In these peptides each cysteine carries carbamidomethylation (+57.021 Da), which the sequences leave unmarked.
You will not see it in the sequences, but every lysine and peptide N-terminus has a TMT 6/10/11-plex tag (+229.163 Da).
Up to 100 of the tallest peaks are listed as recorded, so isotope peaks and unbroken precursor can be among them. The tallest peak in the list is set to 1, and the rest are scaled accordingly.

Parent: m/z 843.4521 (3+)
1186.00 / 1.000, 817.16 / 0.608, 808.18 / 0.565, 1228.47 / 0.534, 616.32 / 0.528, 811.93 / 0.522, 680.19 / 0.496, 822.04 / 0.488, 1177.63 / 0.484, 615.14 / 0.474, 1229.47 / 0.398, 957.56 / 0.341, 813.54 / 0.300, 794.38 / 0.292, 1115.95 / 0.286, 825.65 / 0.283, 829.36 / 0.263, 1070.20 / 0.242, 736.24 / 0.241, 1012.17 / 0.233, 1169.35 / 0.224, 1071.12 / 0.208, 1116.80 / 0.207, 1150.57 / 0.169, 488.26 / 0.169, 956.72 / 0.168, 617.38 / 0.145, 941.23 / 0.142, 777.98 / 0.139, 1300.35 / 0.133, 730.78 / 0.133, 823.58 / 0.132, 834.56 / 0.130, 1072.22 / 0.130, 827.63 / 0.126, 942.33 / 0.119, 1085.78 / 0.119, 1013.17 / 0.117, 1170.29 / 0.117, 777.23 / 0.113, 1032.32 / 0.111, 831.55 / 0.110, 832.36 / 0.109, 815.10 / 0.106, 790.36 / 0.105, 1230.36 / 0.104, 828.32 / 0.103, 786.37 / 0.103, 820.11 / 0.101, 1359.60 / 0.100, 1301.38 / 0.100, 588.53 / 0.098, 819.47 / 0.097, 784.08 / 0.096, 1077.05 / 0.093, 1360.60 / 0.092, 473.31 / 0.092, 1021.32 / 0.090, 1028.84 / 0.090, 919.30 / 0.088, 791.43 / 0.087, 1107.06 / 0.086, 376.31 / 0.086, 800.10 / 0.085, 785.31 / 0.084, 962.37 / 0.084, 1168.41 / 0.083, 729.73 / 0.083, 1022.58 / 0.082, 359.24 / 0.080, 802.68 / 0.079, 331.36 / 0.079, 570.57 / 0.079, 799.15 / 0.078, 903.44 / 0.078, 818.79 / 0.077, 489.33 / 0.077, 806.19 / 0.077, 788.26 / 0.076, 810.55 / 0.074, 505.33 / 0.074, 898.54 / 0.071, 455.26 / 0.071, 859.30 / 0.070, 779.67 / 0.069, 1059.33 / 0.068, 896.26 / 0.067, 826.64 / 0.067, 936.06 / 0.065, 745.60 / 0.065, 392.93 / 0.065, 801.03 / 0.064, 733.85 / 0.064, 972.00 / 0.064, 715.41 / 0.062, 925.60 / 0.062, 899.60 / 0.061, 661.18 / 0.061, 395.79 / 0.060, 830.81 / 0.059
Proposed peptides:
1. EEQPVEEVMPVLEEKER - 99%
Modified residues: only the fixed ones | Precursor error: +3.9 ppm | Matched intensity: 34% | Bond coverage: 12 of 16 | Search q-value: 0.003 | From protein: Staphylococcal nuclease domain-containing protein 1 (SND1, Q7KZF4) | Protein positions: 662-678 | Specificity: one end was not made by the enzyme | Stretches of unproven order: P4-E6, P10-V11, K15-E16
Assignments: y8 = 1228.47 | b3 = 616.32 | y9²⁺ = 680.19 | b16²⁺ = 1177.63 | y8²⁺ = 615.14 | y8 iso1 = 1229.47 | y11²⁺ = 794.38 | b7 = 1070.20 | b8 = 1169.35 | b7 iso1 = 1071.12 | y14²⁺ = 956.72 | b3 iso1 = 617.38 | b6 = 941.23 | b9 = 1300.35 | y16²⁺ = 1085.78 | b8 iso1 = 1170.29 | y6 = 1032.32 | y4 = 790.36 | y9 = 1359.60 | b9 iso1 = 1301.38 | y9 iso1 = 1360.60 | y15²⁺ = 1021.32 | y5 = 919.30 | y10²⁺ = 729.73 | y3 = 661.18 | y4²⁺ = 395.79

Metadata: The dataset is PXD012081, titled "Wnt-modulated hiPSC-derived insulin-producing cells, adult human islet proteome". Species: Homo sapiens. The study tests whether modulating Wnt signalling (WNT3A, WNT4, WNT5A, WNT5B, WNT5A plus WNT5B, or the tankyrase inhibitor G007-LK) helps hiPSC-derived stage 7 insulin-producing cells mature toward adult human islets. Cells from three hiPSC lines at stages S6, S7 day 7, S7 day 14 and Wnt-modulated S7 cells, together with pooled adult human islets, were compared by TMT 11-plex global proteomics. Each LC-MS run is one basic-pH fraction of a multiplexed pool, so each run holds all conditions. Experimental condition: run type: fraction series; material: hiPSC-derived pancreatic endocrine cells and adult pancreatic islets (mixed in TMT pool); extract: basic pH reversed-phase peptide fraction. The digesting enzyme was trypsin. Spectra were recorded on Orbitrap Fusion using CID fragmentation. Expect fragment mass errors of up to 0.5 m/z.